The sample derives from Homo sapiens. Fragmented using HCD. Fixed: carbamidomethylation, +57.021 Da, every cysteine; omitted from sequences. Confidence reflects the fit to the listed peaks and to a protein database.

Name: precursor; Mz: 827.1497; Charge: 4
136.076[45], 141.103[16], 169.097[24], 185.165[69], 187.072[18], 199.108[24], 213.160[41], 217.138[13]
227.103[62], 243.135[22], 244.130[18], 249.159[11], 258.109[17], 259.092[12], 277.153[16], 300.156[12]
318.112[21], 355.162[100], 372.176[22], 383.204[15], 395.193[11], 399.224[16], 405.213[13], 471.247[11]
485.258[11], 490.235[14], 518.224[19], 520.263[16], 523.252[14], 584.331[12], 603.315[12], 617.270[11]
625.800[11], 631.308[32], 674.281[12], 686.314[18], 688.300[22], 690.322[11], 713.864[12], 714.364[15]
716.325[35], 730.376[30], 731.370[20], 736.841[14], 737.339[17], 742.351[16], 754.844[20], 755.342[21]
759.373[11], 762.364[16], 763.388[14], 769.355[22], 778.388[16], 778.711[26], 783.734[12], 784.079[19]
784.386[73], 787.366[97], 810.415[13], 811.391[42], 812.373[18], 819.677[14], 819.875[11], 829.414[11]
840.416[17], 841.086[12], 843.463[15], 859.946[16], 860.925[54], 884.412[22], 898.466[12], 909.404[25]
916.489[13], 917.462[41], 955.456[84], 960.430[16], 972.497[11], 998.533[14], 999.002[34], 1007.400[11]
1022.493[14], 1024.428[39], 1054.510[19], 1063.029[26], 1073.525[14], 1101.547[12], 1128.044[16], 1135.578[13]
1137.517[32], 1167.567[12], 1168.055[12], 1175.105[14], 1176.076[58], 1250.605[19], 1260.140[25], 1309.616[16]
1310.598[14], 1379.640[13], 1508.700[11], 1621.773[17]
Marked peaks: y3 at 383.204 | y4 at 520.263 | y6 at 762.364 | y7 at 909.404 | y8 at 1024.428 | y9 at 1137.517 | y10 at 1250.605 | y10 2+ at 625.800 | y11 at 1379.640 | y11 2+ at 690.322 | y12 at 1508.700 | y12 2+ at 754.844 | y13 at 1621.773 | y13 2+ at 811.391 | y14 2+ at 860.925 | y15 2+ at 917.462 | y16 2+ at 999.002 | y17 2+ at 1063.029 | y19 2+ at 1176.076 | y19 3+ at 784.386 | y21 3+ at 840.416 | b2 at 213.160 | b4 at 399.224 | b7 at 716.325 | b8 at 787.366 | b9 at 884.412 | b10 at 955.456 | b13 at 1309.616 | y8-CH4SO at 960.430 | y8-NH3 at 1007.400 | y17-NH3 2+ at 1054.510 | y19-NH3 2+ at 1167.567 | b8-H2O at 769.355 | a2 at 185.165 | a8 at 759.373 | int. AP-CO at 141.103 | int. AP at 169.097 | int. GE at 187.072 | int. PE-CO at 199.108 | int. PE at 227.103 | int. LE at 243.135 | int. YL-CO at 249.159 | int. EQ at 258.109 | int. EE at 259.092 | int. YL at 277.153 | int. LGE at 300.156 | int. GEM at 318.112 | int. PEQ at 355.162 | int. LEE at 372.176 | int. PAPE at 395.193 | int. QYL at 405.213 | int. VLEE at 471.247 | int. PEQY at 518.224 | int. PAPEQ at 523.252 | int. PEQYL at 631.308 | int. PAPEQY at 686.314 | int. PEQYLV at 730.376 | Imm-Y at 136.076 | y12 2+ M+1 at 755.342
Possible identities:
#1 VLGEMGEAPAPEQYLVLEELIDM[Oxidation]NQHHLN, probability 99%
Molecular formula: C144H225N37O48S2
Backbone bonds with an ion: 20 of 28
Protein match: Mevalonate kinase (MVK, Q03426)
Location: 278-306
Organism: Homo sapiens
Neutral mass: 3304.570 Da
Residues the ladder does not order: V1-L2, G3-E4, M5-E7, P11-E12, N24-Q25, H27-N29